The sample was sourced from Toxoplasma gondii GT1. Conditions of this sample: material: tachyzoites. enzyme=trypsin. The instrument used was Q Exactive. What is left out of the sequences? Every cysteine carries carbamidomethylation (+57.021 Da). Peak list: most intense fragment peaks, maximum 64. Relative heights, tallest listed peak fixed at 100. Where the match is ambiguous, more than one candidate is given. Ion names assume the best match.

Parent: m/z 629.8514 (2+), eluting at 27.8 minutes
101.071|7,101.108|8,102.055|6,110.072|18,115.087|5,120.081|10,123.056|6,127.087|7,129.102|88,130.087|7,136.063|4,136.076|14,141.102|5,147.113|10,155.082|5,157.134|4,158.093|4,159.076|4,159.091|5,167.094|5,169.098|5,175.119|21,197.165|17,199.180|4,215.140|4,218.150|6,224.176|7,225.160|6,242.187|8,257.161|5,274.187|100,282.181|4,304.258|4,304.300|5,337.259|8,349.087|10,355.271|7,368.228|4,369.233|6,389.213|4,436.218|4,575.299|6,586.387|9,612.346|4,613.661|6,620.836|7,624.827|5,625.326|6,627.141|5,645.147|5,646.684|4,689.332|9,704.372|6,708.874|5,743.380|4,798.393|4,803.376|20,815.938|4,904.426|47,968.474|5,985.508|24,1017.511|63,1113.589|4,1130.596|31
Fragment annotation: 175.119 y1 | 274.187 y2 | 389.213 y3 | 575.299 y4 | 689.332 y5 | 803.376 y6 | 904.426 y7 | 1017.511 y8 | 1130.596 y9 | 242.187 b2 | 355.271 b3 | 985.508 b8 | 158.093 y1-NH3 | 257.161 y2-NH3 | 224.176 b2-H2O | 225.160 b2-NH3 | 337.259 b3-H2O | 968.474 b8-NH3 | 101.108 a1 | 620.836 precursor-H2O++ | 215.140 int(LT) | 159.091 imm(W)
Candidate sequences:
- KLLTNNWDVR: almost certain
Modified residues: none
Monoisotopic mass: 1257.6830 Da
Error: +4.2 ppm
Matched intensity: 54%
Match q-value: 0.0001
Protein match: Transketolase (TGGT1_318310, S7VTA7)
Location: 601-610
Precursor neutral mass: 1257.688 Da
Residues whose order the peaks leave open: none